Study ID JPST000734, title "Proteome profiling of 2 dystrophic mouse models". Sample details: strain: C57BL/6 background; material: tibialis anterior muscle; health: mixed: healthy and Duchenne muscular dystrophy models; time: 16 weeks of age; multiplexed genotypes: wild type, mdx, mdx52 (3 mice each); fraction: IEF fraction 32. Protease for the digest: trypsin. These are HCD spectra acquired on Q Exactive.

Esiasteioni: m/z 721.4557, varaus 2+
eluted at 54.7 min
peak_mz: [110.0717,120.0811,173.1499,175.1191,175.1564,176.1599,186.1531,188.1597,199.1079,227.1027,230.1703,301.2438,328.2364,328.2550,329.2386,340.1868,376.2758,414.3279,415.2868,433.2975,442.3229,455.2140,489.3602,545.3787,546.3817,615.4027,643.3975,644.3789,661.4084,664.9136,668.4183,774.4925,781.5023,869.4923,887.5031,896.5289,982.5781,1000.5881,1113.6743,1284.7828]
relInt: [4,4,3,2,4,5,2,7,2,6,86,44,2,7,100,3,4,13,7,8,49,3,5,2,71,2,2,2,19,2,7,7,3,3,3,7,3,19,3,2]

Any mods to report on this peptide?
Yep: a TMT 6/10/11-plex tag on the N-terminus, succinylation on K6 and a TMT 6/10/11-plex tag on K8.

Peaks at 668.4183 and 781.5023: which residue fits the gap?
The step is 113.0840; leucine or isoleucine (L/I) has residue mass 113.0841 and matches it.

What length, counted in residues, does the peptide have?
A total of 8 residues.

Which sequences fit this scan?
- [TMT6plex]-VIPELK[Succinyl]GK[TMT6plex]	highly likely

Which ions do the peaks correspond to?
- y1, 376.28
- y2, 433.30
- y3, 661.41
- y4, 774.49
- y6, 1000.59
- y7, 1113.67
- b1, 329.24
- b2, 442.32
- b4, 668.42
- b5, 781.50
- y2-H2O, 415.29
- y3-H2O, 643.40
- y3-NH3, 644.38
- y6-H2O, 982.58
- a1, 301.24
- a2, 414.33
- internal PE-CO, 199.11
- internal PE, 227.10
- internal IPE, 340.19
- intact tag, 230.17

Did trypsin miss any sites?
None were missed.